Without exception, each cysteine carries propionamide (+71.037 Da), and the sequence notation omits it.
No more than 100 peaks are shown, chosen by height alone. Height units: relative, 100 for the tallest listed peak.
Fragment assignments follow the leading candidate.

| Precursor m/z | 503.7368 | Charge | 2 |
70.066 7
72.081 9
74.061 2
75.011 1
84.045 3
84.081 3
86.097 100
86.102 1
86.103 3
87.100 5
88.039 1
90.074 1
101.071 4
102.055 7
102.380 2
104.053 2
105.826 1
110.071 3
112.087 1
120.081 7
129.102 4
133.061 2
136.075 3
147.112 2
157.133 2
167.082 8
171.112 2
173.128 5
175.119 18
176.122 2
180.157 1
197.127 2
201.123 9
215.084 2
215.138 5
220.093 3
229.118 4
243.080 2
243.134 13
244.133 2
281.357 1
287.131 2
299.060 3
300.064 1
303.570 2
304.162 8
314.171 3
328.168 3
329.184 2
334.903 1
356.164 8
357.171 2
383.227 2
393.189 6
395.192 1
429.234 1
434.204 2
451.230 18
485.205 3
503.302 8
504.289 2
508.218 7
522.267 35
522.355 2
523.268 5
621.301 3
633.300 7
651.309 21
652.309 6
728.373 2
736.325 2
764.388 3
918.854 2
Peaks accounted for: 175.119 = y1+, 304.162 = y2+, 451.230 = y3+, 522.267 = y4+, 651.309 = y5+, 764.388 = y6+, 243.080 = b2+, 356.164 = b3+, 485.205 = b4+, 434.204 = y3-NH3+, 633.300 = y5-H2O+, 84.045 = a1+, 215.084 = a2+, 328.168 = a3+, 215.138 = int. LE-CO, 243.134 = int. LE, 314.171 = int. LEA, 86.097 = imm. L/I, 101.071 = imm. Q, 102.055 = imm. E, 104.053 = imm. M, 112.087 = imm. R-NH3, 120.081 = imm. F, 87.100 = imm. L/I 13C, 176.122 = y1+ 13C, 523.268 = y4+ 13C, 652.309 = y5+ 13C
Putative peptide: [Gln->pyro-Glu]-QMLEAFER - high
Formula: C44H67N11O14S
Monoisotopic mass: 1005.4590 Da
Share of listed intensity explained: 69%
Cleavages seen: 6 of 7
From protein: N-acetylneuraminate lyase (NPL, Q29RY9)
Position in protein: 229-236
Precursor neutral mass: 1005.459 Da
Apparently also in the isolation window: TVQSLEIDLDSMR, 3+, precursor 502.92. Ions: 201.123 = b2+, 329.184 = b3+, 393.189 = y3+, 508.218 = y4+, 621.301 = y5+, 736.325 = y6+

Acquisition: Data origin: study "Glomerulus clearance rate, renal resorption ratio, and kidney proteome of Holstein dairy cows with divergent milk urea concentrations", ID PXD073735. Origin (species): Bos taurus. Experimental condition: strain: German Holstein; material: kidney cortex and medulla; medium: total mixed ration, 15% crude protein. Digested with trypsin. The mass spectrometer used for acquisition was Q Exactive HF.